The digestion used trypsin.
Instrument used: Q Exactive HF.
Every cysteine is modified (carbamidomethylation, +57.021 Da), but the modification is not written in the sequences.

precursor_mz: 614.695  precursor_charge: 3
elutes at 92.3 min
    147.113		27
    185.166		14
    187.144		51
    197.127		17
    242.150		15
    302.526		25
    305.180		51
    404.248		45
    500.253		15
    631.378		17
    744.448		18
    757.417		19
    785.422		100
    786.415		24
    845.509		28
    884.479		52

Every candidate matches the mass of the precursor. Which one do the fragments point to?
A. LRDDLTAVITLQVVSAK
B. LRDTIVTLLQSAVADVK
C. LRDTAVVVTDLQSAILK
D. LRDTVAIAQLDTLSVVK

Option: A; peptide: LRDDLTAVITLQVVSAK. Matches (b and y ions) = 9 for A, 1 for B, 2 for C and 1 for D.

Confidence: 0.99
Peak labels:
147.113 → y1
242.150 → int. LQ
305.180 → y3
404.248 → y4
500.253 → b4
631.378 → y6
744.448 → y7
757.417 → a7
785.422 → b7
845.509 → y8
884.479 → b8